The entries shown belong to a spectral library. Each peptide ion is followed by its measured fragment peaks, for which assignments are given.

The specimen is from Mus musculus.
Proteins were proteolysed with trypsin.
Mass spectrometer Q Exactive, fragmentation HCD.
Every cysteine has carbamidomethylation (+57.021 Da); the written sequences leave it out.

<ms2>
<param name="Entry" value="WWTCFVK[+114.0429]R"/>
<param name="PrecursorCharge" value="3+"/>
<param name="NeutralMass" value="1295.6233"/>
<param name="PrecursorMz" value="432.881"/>
<peak_list>
<ion mass_to_charge="98.984" relInt="172"/>
<ion mass_to_charge="115.050" relInt="125"/>
<ion mass_to_charge="116.016" relInt="128"/>
<ion mass_to_charge="119.081" relInt="118"/>
<ion mass_to_charge="120.081" relInt="834" label="imm(F)"/>
<ion mass_to_charge="130.065" relInt="999"/>
<ion mass_to_charge="132.080" relInt="329"/>
<ion mass_to_charge="133.043" relInt="180" label="imm(C(cam))"/>
<ion mass_to_charge="159.091" relInt="904" label="imm(W)"/>
<ion mass_to_charge="170.060" relInt="294"/>
<ion mass_to_charge="175.118" relInt="320" label="y1"/>
<ion mass_to_charge="199.086" relInt="54"/>
<ion mass_to_charge="208.953" relInt="50"/>
<ion mass_to_charge="210.950" relInt="57"/>
<ion mass_to_charge="214.097" relInt="255"/>
<ion mass_to_charge="262.084" relInt="77" label="internal TC"/>
<ion mass_to_charge="308.104" relInt="55" label="internal CF"/>
<ion mass_to_charge="328.140" relInt="48"/>
<ion mass_to_charge="345.171" relInt="132" label="a2"/>
<ion mass_to_charge="356.139" relInt="49"/>
<ion mass_to_charge="360.234" relInt="283"/>
<ion mass_to_charge="373.164" relInt="105" label="b2"/>
<ion mass_to_charge="383.702" relInt="49"/>
<ion mass_to_charge="400.229" relInt="66" label="y2-NH3"/>
<ion mass_to_charge="408.198" relInt="56"/>
<ion mass_to_charge="417.255" relInt="604" label="y2"/>
<ion mass_to_charge="459.302" relInt="184"/>
<ion mass_to_charge="474.210" relInt="51" label="b3"/>
<ion mass_to_charge="491.239" relInt="55"/>
<ion mass_to_charge="516.323" relInt="424" label="y3"/>
<ion mass_to_charge="518.754" relInt="70"/>
<ion mass_to_charge="547.265" relInt="48" label="y7-NH3^2"/>
<ion mass_to_charge="606.368" relInt="118"/>
<ion mass_to_charge="617.221" relInt="73"/>
<ion mass_to_charge="663.392" relInt="298" label="y4"/>
<ion mass_to_charge="766.394" relInt="78"/>
<ion mass_to_charge="810.419" relInt="87"/>
<ion mass_to_charge="823.422" relInt="147" label="y5"/>
<ion mass_to_charge="867.453" relInt="76"/>
<ion mass_to_charge="924.466" relInt="90" label="y6"/>
</peak_list>
</ms2>
Probability: 99%

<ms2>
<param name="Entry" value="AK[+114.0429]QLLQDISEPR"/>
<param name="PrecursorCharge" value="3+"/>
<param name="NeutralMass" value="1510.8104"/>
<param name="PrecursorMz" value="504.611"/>
<peak_list>
<ion mass_to_charge="120.081" relInt="63"/>
<ion mass_to_charge="129.102" relInt="42"/>
<ion mass_to_charge="175.118" relInt="103" label="y1"/>
<ion mass_to_charge="199.180" relInt="78"/>
<ion mass_to_charge="201.123" relInt="155" label="internal IS"/>
<ion mass_to_charge="226.082" relInt="44"/>
<ion mass_to_charge="227.065" relInt="68"/>
<ion mass_to_charge="242.150" relInt="88" label="internal QL"/>
<ion mass_to_charge="244.093" relInt="175" label="internal QD"/>
<ion mass_to_charge="255.145" relInt="191" label="y2-NH3"/>
<ion mass_to_charge="255.655" relInt="45"/>
<ion mass_to_charge="264.168" relInt="86"/>
<ion mass_to_charge="271.140" relInt="87"/>
<ion mass_to_charge="272.171" relInt="839" label="y2"/>
<ion mass_to_charge="278.166" relInt="46" label="b4^2"/>
<ion mass_to_charge="298.199" relInt="58"/>
<ion mass_to_charge="314.182" relInt="100" label="b2"/>
<ion mass_to_charge="320.710" relInt="75"/>
<ion mass_to_charge="357.177" relInt="61" label="internal LQD"/>
<ion mass_to_charge="401.214" relInt="103" label="y3"/>
<ion mass_to_charge="413.705" relInt="129" label="y7-H2O^2"/>
<ion mass_to_charge="424.140" relInt="157"/>
<ion mass_to_charge="427.267" relInt="44"/>
<ion mass_to_charge="442.241" relInt="260" label="b3"/>
<ion mass_to_charge="484.286" relInt="55" label="internal K[+114.0429]QL"/>
<ion mass_to_charge="488.246" relInt="999" label="y4"/>
<ion mass_to_charge="510.305" relInt="88"/>
<ion mass_to_charge="512.284" relInt="72"/>
<ion mass_to_charge="537.312" relInt="47" label="b4-H2O"/>
<ion mass_to_charge="538.296" relInt="82" label="b4-NH3"/>
<ion mass_to_charge="555.324" relInt="515" label="b4"/>
<ion mass_to_charge="601.330" relInt="385" label="y5"/>
<ion mass_to_charge="625.362" relInt="42"/>
<ion mass_to_charge="642.772" relInt="66"/>
<ion mass_to_charge="668.408" relInt="253" label="b5"/>
<ion mass_to_charge="716.357" relInt="671" label="y6"/>
<ion mass_to_charge="826.396" relInt="48"/>
<ion mass_to_charge="827.388" relInt="185" label="y7-NH3"/>
<ion mass_to_charge="844.416" relInt="314" label="y7"/>
<ion mass_to_charge="911.495" relInt="149" label="b7"/>
</peak_list>
</ms2>
Probability: 99%

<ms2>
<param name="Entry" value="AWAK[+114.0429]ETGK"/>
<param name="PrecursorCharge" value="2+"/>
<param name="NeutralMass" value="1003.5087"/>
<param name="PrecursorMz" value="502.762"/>
<peak_list>
<ion mass_to_charge="70.066" relInt="83"/>
<ion mass_to_charge="84.081" relInt="400" label="imm(K-NH3)"/>
<ion mass_to_charge="86.097" relInt="120"/>
<ion mass_to_charge="87.056" relInt="48"/>
<ion mass_to_charge="99.056" relInt="400"/>
<ion mass_to_charge="115.050" relInt="31"/>
<ion mass_to_charge="129.102" relInt="147" label="y1-H2O"/>
<ion mass_to_charge="130.065" relInt="62"/>
<ion mass_to_charge="130.086" relInt="62" label="y1-NH3"/>
<ion mass_to_charge="132.081" relInt="279"/>
<ion mass_to_charge="136.075" relInt="94"/>
<ion mass_to_charge="147.113" relInt="69" label="y1"/>
<ion mass_to_charge="159.092" relInt="105" label="imm(W)"/>
<ion mass_to_charge="187.086" relInt="485"/>
<ion mass_to_charge="204.134" relInt="108" label="y2"/>
<ion mass_to_charge="212.102" relInt="63"/>
<ion mass_to_charge="230.128" relInt="619" label="a2"/>
<ion mass_to_charge="235.142" relInt="30"/>
<ion mass_to_charge="258.123" relInt="513" label="b2"/>
<ion mass_to_charge="271.140" relInt="61"/>
<ion mass_to_charge="305.181" relInt="140" label="y3"/>
<ion mass_to_charge="312.871" relInt="30"/>
<ion mass_to_charge="316.882" relInt="68"/>
<ion mass_to_charge="332.877" relInt="119"/>
<ion mass_to_charge="390.840" relInt="50"/>
<ion mass_to_charge="406.858" relInt="30"/>
<ion mass_to_charge="408.853" relInt="517"/>
<ion mass_to_charge="416.213" relInt="56" label="y4-H2O"/>
<ion mass_to_charge="426.862" relInt="81"/>
<ion mass_to_charge="434.223" relInt="160" label="y4"/>
<ion mass_to_charge="443.223" relInt="50" label="internal AK[+114.0429]E"/>
<ion mass_to_charge="445.740" relInt="74"/>
<ion mass_to_charge="458.728" relInt="61" label="y7-NH3^2"/>
<ion mass_to_charge="467.242" relInt="176" label="y7^2"/>
<ion mass_to_charge="474.252" relInt="28"/>
<ion mass_to_charge="633.354" relInt="50"/>
<ion mass_to_charge="676.363" relInt="265" label="y5"/>
<ion mass_to_charge="690.369" relInt="63"/>
<ion mass_to_charge="729.383" relInt="57" label="y6-H2O"/>
<ion mass_to_charge="747.398" relInt="999" label="y6"/>
</peak_list>
</ms2>
Probability: 99%